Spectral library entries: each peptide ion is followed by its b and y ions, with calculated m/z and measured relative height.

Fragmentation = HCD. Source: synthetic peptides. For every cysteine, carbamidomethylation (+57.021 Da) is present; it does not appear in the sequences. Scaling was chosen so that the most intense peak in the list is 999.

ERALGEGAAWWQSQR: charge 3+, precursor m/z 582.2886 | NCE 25
Ion at 175.1190, int. 89 = y1+; Ion at 259.6377, int. 28 = y4++; Ion at 286.1510, int. 19 = b2+; Ion at 303.1775, int. 73 = y2+; Ion at 328.6718, int. 7 = b6++; Ion at 352.6774, int. 255 = y5++; Ion at 357.1825, int. 58 = b7++; Ion at 357.1881, int. 58 = b3+
Ion at 390.2096, int. 469 = y3+; Ion at 392.7010, int. 192 = b8++; Ion at 428.2196, int. 124 = b9++; Ion at 445.7170, int. 325 = y6++; Ion at 470.2722, int. 31 = b4+; Ion at 481.2356, int. 68 = y7++; Ion at 516.7542, int. 11 = y8++; Ion at 518.2681, int. 758 = y4+
Ion at 521.2593, int. 182 = b10++; Ion at 527.2936, int. 15 = b5+; Ion at 545.2649, int. 13 = y9++; Ion at 614.2989, int. 85 = b11++; Ion at 656.3362, int. 69 = b6+; Ion at 678.3282, int. 42 = b12++; Ion at 704.3475, int. 999 = y5+; Ion at 713.3577, int. 160 = b7+
Ion at 721.8442, int. 9 = b13++; Ion at 730.3575, int. 5 = y13++; Ion at 784.3948, int. 375 = b8+; Ion at 785.8735, int. 3 = b14++; Ion at 808.4080, int. 6 = y14++; Ion at 855.4319, int. 770 = b9+; Ion at 890.4268, int. 326 = y6+; Ion at 961.4639, int. 90 = y7+
Ion at 1032.5010, int. 6 = y8+; Ion at 1041.5112, int. 286 = b10+; Ion at 1089.5225, int. 6 = y9+; Ion at 1227.5906, int. 30 = b11+

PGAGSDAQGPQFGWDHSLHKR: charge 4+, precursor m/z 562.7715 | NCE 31
Ion at 155.0815, int. 127 = b2+; Ion at 175.1190, int. 170 = y1+; Ion at 185.1238, int. 12 = y4+++; Ion at 226.1186, int. 236 = b3+; Ion at 283.1401, int. 160 = b4+; Ion at 303.2139, int. 58 = y2+; Ion at 370.1721, int. 89 = b5+; Ion at 389.2275, int. 169 = y6++
Ion at 428.2195, int. 45 = y10+++; Ion at 440.2728, int. 94 = y3+; Ion at 446.7410, int. 60 = y7++; Ion at 485.1991, int. 822 = b6+; Ion at 503.2566, int. 569 = y12+++; Ion at 522.2638, int. 162 = y13+++; Ion at 539.7807, int. 104 = y8++; Ion at 553.3569, int. 42 = y4+
Ion at 556.2361, int. 292 = b7+; Ion at 568.2914, int. 500 = y9++; Ion at 640.3889, int. 113 = y5+; Ion at 641.8256, int. 872 = y10++; Ion at 684.2947, int. 155 = b8+; Ion at 705.8549, int. 226 = y11++; Ion at 741.3162, int. 120 = b9+; Ion at 754.3813, int. 775 = y12++
Ion at 777.4478, int. 182 = y6+; Ion at 782.8920, int. 999 = y13++; Ion at 892.4748, int. 68 = y7+; Ion at 939.9534, int. 21 = y16++; Ion at 966.4276, int. 46 = b11+; Ion at 1078.5541, int. 25 = y8+; Ion at 1135.5756, int. 74 = y9+; Ion at 1282.6439, int. 47 = y10+

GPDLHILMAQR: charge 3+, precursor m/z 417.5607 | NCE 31
Ion at 155.0815, int. 128 = b2+; Ion at 175.1190, int. 461 = y1+; Ion at 253.1312, int. 13 = y4++; Ion at 260.6294, int. 29 = b5++; Ion at 270.1085, int. 75 = b3+; Ion at 303.1775, int. 138 = y2+; Ion at 317.1714, int. 18 = b6++; Ion at 374.2146, int. 445 = y3+
Ion at 383.1925, int. 17 = b4+; Ion at 434.7447, int. 358 = y7++; Ion at 491.2867, int. 53 = y8++; Ion at 505.2551, int. 870 = y4+; Ion at 520.2514, int. 244 = b5+; Ion at 548.8002, int. 185 = y9++; Ion at 597.3266, int. 29 = y10++; Ion at 618.3392, int. 999 = y5+
Ion at 633.3355, int. 111 = b6+; Ion at 731.4233, int. 534 = y6+; Ion at 746.4196, int. 38 = b7+; Ion at 868.4822, int. 73 = y7+; Ion at 877.4600, int. 10 = b8+

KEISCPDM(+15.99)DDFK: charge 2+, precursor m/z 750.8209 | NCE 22
Ion at 147.1128, int. 133 = y1+; Ion at 258.1448, int. 88 = b2+; Ion at 294.1812, int. 999 = y2+; Ion at 371.2289, int. 254 = b3+; Ion at 409.2082, int. 181 = y3+; Ion at 458.2609, int. 106 = b4+; Ion at 522.1941, int. 21 = y8++; Ion at 524.2351, int. 32 = y4+
Ion at 565.7101, int. 24 = y9++; Ion at 604.2339, int. 35 = b10++; Ion at 618.2916, int. 357 = b5+; Ion at 622.2521, int. 33 = y10++; Ion at 671.2705, int. 252 = y5+; Ion at 677.7681, int. 41 = b11++; Ion at 686.7734, int. 78 = y11++; Ion at 830.3713, int. 241 = b7+
Ion at 883.3502, int. 489 = y7+; Ion at 977.4067, int. 29 = b8+; Ion at 1043.3809, int. 127 = y8+; Ion at 1092.4336, int. 154 = b9+; Ion at 1130.4128, int. 346 = y9+; Ion at 1207.4606, int. 738 = b10+; Ion at 1243.4969, int. 294 = y10+; Ion at 1354.5289, int. 184 = b11+
Ion at 1372.5396, int. 296 = y11+

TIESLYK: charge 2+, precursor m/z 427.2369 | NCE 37
Ion at 147.1128, int. 953 = y1+; Ion at 215.1390, int. 353 = b2+; Ion at 310.1761, int. 999 = y2+; Ion at 423.2602, int. 218 = y3+; Ion at 510.2922, int. 312 = y4+; Ion at 639.3348, int. 679 = y5+

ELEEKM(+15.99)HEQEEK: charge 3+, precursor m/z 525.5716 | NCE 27
Ion at 147.1128, int. 283 = y1+; Ion at 243.1339, int. 189 = b2+; Ion at 276.1554, int. 349 = y2+; Ion at 521.7291, int. 104 = b8++; Ion at 537.7479, int. 151 = y8++; Ion at 602.2692, int. 417 = y9++; Ion at 650.2797, int. 142 = b10++; Ion at 662.2991, int. 127 = y5+
Ion at 666.7905, int. 999 = y10++; Ion at 714.8010, int. 211 = b11++; Ion at 723.3325, int. 113 = y11++

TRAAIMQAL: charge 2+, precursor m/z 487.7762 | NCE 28
Ion at 132.1019, int. 999 = y1+; Ion at 203.1390, int. 363 = y2+; Ion at 322.6811, int. 179 = b6++; Ion at 331.1976, int. 133 = y3+; Ion at 386.7104, int. 182 = b7++; Ion at 400.2303, int. 89 = b4+; Ion at 422.2289, int. 110 = b8++; Ion at 513.3143, int. 746 = b5+
Ion at 644.3549, int. 678 = b6+; Ion at 772.4134, int. 979 = b7+; Ion at 843.4506, int. 539 = b8+

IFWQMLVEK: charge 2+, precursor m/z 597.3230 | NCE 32
Ion at 147.1128, int. 337 = y1+; Ion at 261.1598, int. 358 = b2+; Ion at 276.1554, int. 139 = y2+; Ion at 375.2238, int. 144 = y3+; Ion at 467.2468, int. 76 = y7++; Ion at 488.3079, int. 171 = y4+; Ion at 619.3484, int. 363 = y5+; Ion at 747.4069, int. 348 = y6+
Ion at 933.4863, int. 999 = y7+; Ion at 1080.5547, int. 345 = y8+

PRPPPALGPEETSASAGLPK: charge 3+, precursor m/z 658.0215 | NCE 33
Ion at 147.1128, int. 153 = y1+; Ion at 224.6370, int. 32 = b4++; Ion at 244.1656, int. 905 = y2+; Ion at 254.1611, int. 760 = b2+; Ion at 273.1634, int. 57 = b5++; Ion at 308.6819, int. 70 = b6++; Ion at 357.2496, int. 29 = y3+; Ion at 365.2239, int. 25 = b7++
Ion at 393.7347, int. 162 = b8++; Ion at 414.2711, int. 116 = y4+; Ion at 442.2610, int. 57 = b9++; Ion at 485.3082, int. 90 = y5+; Ion at 506.7823, int. 100 = b10++; Ion at 571.3036, int. 77 = b11++; Ion at 572.3402, int. 225 = y6+; Ion at 593.8011, int. 325 = y12++
Ion at 616.3566, int. 750 = b6+; Ion at 621.8275, int. 27 = b12++; Ion at 622.3119, int. 97 = y13++; Ion at 643.3774, int. 247 = y7+; Ion at 729.4406, int. 642 = b7+; Ion at 730.4094, int. 586 = y8+; Ion at 786.4621, int. 999 = b8+; Ion at 808.4073, int. 86 = b17++
Ion at 811.4252, int. 59 = y17++; Ion at 831.4570, int. 506 = y9+; Ion at 859.9516, int. 107 = y18++; Ion at 960.4996, int. 354 = y10+; Ion at 1012.5574, int. 133 = b10+; Ion at 1089.5422, int. 203 = y11+; Ion at 1141.6000, int. 73 = b11+; Ion at 1186.5950, int. 102 = y12+
Ion at 1243.6165, int. 112 = y13+